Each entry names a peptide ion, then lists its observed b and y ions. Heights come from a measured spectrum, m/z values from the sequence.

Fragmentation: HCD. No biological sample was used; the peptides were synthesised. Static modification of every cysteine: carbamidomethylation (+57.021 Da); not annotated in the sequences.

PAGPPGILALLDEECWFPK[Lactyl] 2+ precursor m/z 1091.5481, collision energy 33
169.097 214 b2
226.119 531 b3
323.171 430 b4
420.224 145 b5
477.246 812 b6
590.330 999 b7
703.414 688 b8
774.451 564 b9
881.940 63 y14 2+
887.535 546 b10
1000.619 297 b11
1115.646 177 b12
1244.688 80 b13
1373.731 151 b14
1592.766 37 y12

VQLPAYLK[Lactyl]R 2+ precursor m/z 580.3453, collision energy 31
175.119 105 y1
228.134 919 b2
326.195 3 y4 2+
341.218 117 b3
361.713 1 y5 2+
375.235 26 y2
410.240 214 y6 2+
438.271 1 b4
466.782 43 y7 2+
488.319 36 y3
509.308 2 b5
651.382 75 y4
722.420 75 y5
785.456 1 b7
819.472 999 y6
932.556 306 y7
1060.615 8 y8

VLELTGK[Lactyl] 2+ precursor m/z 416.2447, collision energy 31
213.160 641 b2
219.134 705 y1
276.155 999 y2
310.169 7 y5 2+
342.202 317 b3
377.203 521 y3
455.286 54 b4
490.287 91 y4
556.334 77 b5
613.356 30 b6
619.330 74 y5
732.414 20 y6

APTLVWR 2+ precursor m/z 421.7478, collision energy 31
169.097 309 b2
175.119 203 y1
270.145 85 b3
287.179 33 y4 2+
337.703 3 y5 2+
361.198 174 y2
383.229 29 b4
386.229 749 y6 2+
460.267 464 y3
482.297 1 b5
573.351 662 y4
674.398 999 y5
771.451 125 y6

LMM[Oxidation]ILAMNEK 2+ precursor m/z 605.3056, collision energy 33
147.113 999 y1
245.132 177 b2
276.155 528 y2
390.198 164 y3
521.239 130 y4
592.276 285 y5
705.360 290 y6
818.444 190 y7
965.479 181 y8

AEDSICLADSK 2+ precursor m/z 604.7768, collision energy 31
147.113 999 y1
201.087 860 b2
234.145 395 y2
316.114 454 b3
347.165 168 y6 2+
349.172 237 y3
403.146 362 b4
420.209 461 y4
447.223 134 y8 2+
504.737 211 y9 2+
516.230 249 b5
533.293 713 y5
693.324 619 y6
789.345 21 b7
806.408 205 y7
893.440 288 y8
1008.467 574 y9
1062.441 84 b10
1137.509 20 y10

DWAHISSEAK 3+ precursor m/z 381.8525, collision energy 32
147.113 671 y1
218.150 739 y2
255.608 14 b4 2+
302.114 142 b2
312.150 630 b5 2+
317.674 12 y6 2+
347.193 89 y3
386.203 568 y7 2+
399.182 16 b7 2+
421.722 999 y8 2+
434.225 241 y4
510.210 126 b4
514.762 149 y9 2+
521.257 646 y5
623.294 12 b5
634.341 783 y6
771.400 99 y7
797.358 11 b7
842.437 58 y8
926.400 19 b8

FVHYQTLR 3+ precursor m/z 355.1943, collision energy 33
175.119 488 y1
192.605 23 b3 2+
274.137 34 b4 2+
288.203 206 y2
384.203 230 b3
389.251 316 y3
409.219 426 y6 2+
517.309 330 y4
547.266 15 b4
680.373 999 y5
817.432 48 y6

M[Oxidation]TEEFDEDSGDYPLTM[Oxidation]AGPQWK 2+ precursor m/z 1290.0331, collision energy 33
249.090 604 b2
378.133 406 b3
507.176 460 b4
558.303 325 y4
615.325 844 y5
686.362 782 y6
833.397 308 y7
934.445 350 y8
1144.582 999 y10

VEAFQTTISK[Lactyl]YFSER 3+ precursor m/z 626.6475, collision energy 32
175.119 300 y1
229.118 513 b2
300.155 243 b3
304.162 105 y2
391.194 594 y3
447.224 42 b4
451.224 189 y6 2+
494.740 30 y7 2+
538.262 768 y4
551.282 10 y8 2+
575.282 201 b5
589.309 27 b10 2+
652.330 19 y10 2+
701.325 999 y5
716.359 7 y11 2+
777.378 45 b7
890.462 33 b8
901.441 316 y6
977.494 20 b9
988.473 967 y7
1101.557 110 y8
1177.610 5 b10
1202.605 81 y9
1303.653 59 y10
1340.673 17 b11